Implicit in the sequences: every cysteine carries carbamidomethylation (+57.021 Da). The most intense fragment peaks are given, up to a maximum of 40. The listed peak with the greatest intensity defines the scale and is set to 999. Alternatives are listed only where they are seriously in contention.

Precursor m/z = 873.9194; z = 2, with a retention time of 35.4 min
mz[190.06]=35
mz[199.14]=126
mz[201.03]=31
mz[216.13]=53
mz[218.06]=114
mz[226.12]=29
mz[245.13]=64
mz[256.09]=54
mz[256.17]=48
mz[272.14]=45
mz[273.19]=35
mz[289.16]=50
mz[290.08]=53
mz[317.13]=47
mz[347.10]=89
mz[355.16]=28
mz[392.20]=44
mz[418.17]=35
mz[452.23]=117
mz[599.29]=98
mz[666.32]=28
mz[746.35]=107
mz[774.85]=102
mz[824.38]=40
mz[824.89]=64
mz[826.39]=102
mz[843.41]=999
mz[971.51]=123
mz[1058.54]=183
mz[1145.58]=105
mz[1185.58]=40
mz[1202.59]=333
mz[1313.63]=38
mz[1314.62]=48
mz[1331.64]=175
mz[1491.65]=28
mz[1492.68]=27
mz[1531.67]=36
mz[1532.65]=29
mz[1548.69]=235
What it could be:
1) VVGCEGSSKPFFYNR (confidence 99%)
Molecular formula: C78H115N21O23S
Theoretical neutral mass: 1745.8195 Da
Error: +2.7 ppm
Matched intensity: 90%
Bond coverage: 12 of 14
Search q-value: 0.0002
Source protein: Intermembrane lipid transfer protein VPS13C (VPS13C, Q709C8)
Species: Homo sapiens
Observed mass: 1745.824 Da
Annotated peaks:
843.41,y6
1202.59,y10
1548.69,y13
1058.54,y8
1331.64,y11
199.14,b2
971.51,y7
452.23,y3
218.06,int(GC)
1145.58,y9
774.85,y13++
826.39,y6-NH3
599.29,y4
347.10,int(GCE)
245.13,int(PF)
824.89,y14++ isotope
216.13,int(SK)
290.08,int(CE)
289.16,y2
256.17,b3
1314.62,y11-NH3
317.13,int(VGC)
272.14,y2-NH3
392.20,int(PFF)
824.38,y14++
1185.58,y10-NH3
1313.63,y11-H2O
1531.67,y13-NH3
190.06,int(GC-CO)
666.32,y11++

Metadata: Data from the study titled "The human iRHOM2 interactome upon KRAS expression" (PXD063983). Sampled organism(s): Homo sapiens. Sample conditions: material: cells (anti-HA immunoprecipitate); genotype: empty vector; treatment: GFP control; medium: DMEM high glucose with 10% FBS; extract: anti-HA pull-down, on-bead tryptic digest. Enzymatic digestion was performed using trypsin. MS/MS on Q Exactive, fragmentation by HCD.